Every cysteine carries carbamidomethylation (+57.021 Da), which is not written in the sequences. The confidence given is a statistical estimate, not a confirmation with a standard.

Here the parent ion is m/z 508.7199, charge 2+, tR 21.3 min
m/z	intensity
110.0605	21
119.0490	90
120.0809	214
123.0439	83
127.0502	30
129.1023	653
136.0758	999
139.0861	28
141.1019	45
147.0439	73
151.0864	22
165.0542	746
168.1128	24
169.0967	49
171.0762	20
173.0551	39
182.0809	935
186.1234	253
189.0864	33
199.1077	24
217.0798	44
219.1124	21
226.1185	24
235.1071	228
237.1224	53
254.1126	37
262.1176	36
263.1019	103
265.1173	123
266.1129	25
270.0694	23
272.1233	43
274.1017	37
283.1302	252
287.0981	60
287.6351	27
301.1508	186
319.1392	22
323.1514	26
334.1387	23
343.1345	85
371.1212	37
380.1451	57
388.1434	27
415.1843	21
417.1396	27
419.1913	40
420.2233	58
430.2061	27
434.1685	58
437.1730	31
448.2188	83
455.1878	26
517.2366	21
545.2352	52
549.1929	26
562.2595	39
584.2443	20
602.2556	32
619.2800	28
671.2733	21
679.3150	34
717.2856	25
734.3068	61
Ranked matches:
1. GKDFNGDTY (99%)
Modifications: none; Elemental formula: C44H61N11O17; Share of listed intensity explained: 63%; Backbone bonds with an ion: 7 of 8; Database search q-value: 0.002; Protein: Putative 2C-like protein phosphatase (PA4673.14, C6JW52); Protein positions: 57-65; Neutral mass: 1015.425 Da; Stretches of unproven order: G1-K2
Ions assigned: 182.0809 y1 +Y | 283.1302 y2 +T | 186.1234 b2 +GK | 301.1508 b3 +D | 448.2188 b4 +F | 562.2595 b5 +N | 619.2800 b6 +G | 734.3068 b7 +D | 265.1173 y2-H2O | 380.1451 y3-H2O | 437.1730 y4-H2O | 168.1128 b2-H2O | 169.0967 b2-NH3 | 430.2061 b4-H2O | 545.2352 b5-NH3 | 602.2556 b6-NH3 | 717.2856 b7-NH3 | 420.2233 a4 | 173.0551 int. GD | 189.0864 int. DT-CO | 217.0798 int. DT | 235.1071 int. DF-CO | 262.1176 int. FN | 263.1019 int. DF | 274.1017 int. GDT | 287.0981 int. NGD | 319.1392 int. FNG | 388.1434 int. NGDT | 434.1685 int. DFNG | 120.0809 Imm-F | 136.0758 Imm-Y

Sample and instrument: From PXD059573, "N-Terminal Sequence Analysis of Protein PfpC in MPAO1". The sample was sourced from Pseudomonas aeruginosa PAO1. A Coomassie-stained gel band of the protein PfpC from Pseudomonas aeruginosa MPAO1 was digested in-gel and analysed by LC-MS/MS. The aim was to map its N-terminal sequence and detect its degradation. Sample conditions: strain: MPAO1; extract: in-gel protease digest. Digest: chymotrypsin. Mass spectrometer used: Q Exactive HF.